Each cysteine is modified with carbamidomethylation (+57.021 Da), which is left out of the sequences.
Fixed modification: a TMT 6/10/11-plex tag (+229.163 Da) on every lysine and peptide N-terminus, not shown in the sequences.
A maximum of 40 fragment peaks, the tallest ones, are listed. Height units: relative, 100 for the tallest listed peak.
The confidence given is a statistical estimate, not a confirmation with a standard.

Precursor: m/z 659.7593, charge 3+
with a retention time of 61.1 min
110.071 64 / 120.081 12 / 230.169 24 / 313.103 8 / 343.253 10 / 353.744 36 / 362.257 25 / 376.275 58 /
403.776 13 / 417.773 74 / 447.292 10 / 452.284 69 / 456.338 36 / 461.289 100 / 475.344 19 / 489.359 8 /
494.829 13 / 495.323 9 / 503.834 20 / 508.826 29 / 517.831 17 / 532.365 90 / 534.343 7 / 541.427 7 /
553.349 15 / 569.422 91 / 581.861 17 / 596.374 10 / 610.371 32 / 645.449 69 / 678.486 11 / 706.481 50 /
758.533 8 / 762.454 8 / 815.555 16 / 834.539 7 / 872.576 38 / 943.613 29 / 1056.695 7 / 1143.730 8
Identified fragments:
376.275: y1+
475.344: y2+
532.365: y3+
645.449: y4+
758.533: y5+
815.555: y6+
872.576: y7+
943.613: y8+
1056.695: y9+
1143.730: y10+
343.253: b1+
456.338: b2+
569.422: b3+
706.481: b4+
353.744: b4++
834.539: b5+
417.773: b5++
461.289: b6++
517.831: b7++
553.349: b8++
581.861: b9++
610.371: b10++
452.284: b6-H2O++
508.826: b7-H2O++
541.427: a3+
678.486: a4+
110.071: immonium H
230.169: tag ion
Call: LLIHQSLAGGIIGVK [0.99]
Modifications: only the fixed ones; Calculated mass: 1976.2552 Da; Share of listed intensity explained: 88%; Cleavages seen: 14 of 14; Source protein: Heterogeneous nuclear ribonucleoprotein K (Hnrnpk, P61979); Protein positions: 149-163; Precursor neutral mass: 1976.256 Da; Order taken from the database: none

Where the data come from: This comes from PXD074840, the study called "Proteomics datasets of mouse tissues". This sample is of Mus musculus origin. Tissue lysis in RIPA, acetone precipitation, trypsin digestion, TMT11plex labelling, ZIC-HILIC glycopeptide enrichment; Vanquish Neo nanoLC, Orbitrap Exploris 240, DDA stepped HCD. Recorded for this sample: strain: C57BL/6N; sex: male and female mixed in TMT set. Protein digestion was performed with trypsin. The instrument was Orbitrap Exploris 240, and the fragmentation method was HCD.